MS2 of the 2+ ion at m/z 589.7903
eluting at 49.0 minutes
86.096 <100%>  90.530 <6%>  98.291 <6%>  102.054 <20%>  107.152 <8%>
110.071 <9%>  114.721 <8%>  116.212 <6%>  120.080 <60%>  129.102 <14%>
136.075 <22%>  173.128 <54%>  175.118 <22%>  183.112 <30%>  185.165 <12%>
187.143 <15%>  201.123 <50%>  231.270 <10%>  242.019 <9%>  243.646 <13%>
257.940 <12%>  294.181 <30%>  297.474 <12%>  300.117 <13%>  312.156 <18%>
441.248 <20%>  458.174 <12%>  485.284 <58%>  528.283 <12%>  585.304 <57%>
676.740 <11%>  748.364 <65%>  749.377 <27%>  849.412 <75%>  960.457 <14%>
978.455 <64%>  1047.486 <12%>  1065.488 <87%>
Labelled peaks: 294.181: y2, 441.248: y3, 528.283: y4, 585.304: y5, 748.364: y6, 849.412: y7, 978.455: y8, 1065.488: y9, 201.123: b2, 129.102: y1-H2O, 183.112: b2-H2O, 312.156: b3-H2O, 173.128: a2, 86.096: imm. L/I, 102.054: imm. E, 120.080: imm. F, 136.075: imm. Y
Possible identities:
1. LSETYGSFFK | 0.99
Chemical formula: C56H79N11O17; Precursor mass error: +0.4 ppm; Share of listed intensity explained: 72%; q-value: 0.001; Order not shown by the fragments: F9-K10

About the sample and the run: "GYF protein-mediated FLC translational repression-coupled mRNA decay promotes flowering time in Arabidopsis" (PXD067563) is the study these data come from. Taxon: Arabidopsis thaliana. Conditions of this sample: material: seedlings; time: 1 week old; genotype: wild type; treatment: GFP-Trap pull-down; extract: GFP-Trap immunoprecipitate, on-bead digest. Enzyme used for proteolysis: trypsin. The measurements used Orbitrap Eclipse as the mass spectrometer and HCD for fragmentation.